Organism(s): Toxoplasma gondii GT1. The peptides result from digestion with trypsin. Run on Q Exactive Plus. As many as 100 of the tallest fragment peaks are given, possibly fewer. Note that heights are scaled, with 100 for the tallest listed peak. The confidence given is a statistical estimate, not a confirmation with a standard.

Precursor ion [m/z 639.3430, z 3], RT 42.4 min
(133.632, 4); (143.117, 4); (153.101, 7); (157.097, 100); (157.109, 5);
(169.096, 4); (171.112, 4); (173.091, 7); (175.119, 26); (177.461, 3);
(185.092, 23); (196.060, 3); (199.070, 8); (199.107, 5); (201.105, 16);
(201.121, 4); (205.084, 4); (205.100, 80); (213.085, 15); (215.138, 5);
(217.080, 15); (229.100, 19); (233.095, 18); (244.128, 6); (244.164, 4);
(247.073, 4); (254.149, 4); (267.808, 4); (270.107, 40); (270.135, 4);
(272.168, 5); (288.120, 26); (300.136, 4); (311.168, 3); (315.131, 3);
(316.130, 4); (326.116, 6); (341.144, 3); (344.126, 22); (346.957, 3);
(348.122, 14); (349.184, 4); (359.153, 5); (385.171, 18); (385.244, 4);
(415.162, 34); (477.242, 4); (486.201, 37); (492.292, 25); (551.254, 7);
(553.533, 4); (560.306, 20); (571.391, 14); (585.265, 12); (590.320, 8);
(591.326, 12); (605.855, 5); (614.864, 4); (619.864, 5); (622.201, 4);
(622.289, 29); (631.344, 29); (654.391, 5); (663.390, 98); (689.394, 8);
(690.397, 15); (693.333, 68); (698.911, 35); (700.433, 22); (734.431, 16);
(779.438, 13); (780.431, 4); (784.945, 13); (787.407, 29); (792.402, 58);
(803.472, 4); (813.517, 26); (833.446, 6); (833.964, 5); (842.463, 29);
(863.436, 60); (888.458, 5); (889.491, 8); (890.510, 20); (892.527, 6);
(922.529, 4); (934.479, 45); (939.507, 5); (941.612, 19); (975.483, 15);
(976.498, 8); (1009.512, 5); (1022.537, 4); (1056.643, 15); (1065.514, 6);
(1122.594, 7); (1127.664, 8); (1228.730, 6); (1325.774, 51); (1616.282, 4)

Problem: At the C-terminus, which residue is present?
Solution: Arginine (R).

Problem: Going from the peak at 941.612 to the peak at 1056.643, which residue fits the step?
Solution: Measured gap 115.031 versus residue mass 115.027: a match to aspartate (D).

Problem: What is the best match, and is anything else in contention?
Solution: TMDTAAPTADKLEIAIVR
Confidence: 99%
Could also be: n/a

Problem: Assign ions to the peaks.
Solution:
y1-H2O: 157.109
y1: 175.119
a2: 205.100
b2: 233.095
internal TAA: 244.128
internal DTA-H2O: 270.107
internal DTA: 288.120
b3: 348.122
internal DTAA: 359.153
internal PTAD: 385.171
y5: 571.391
y11-H2O 2+: 605.855
y11 2+: 614.864
y12-H2O 2+: 654.391
y12 2+: 663.390
y13-NH3 2+: 690.397
y13 2+: 698.911
y6: 700.433
y14 2+: 734.431
y15 2+: 784.945
y7: 813.517
y16 2+: 842.463
y8: 941.612
y9: 1056.643
y10: 1127.664
y11: 1228.730
y12: 1325.774

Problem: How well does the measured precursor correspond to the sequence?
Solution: Against the calculated m/z of 639.3434, the error is -0.7 ppm.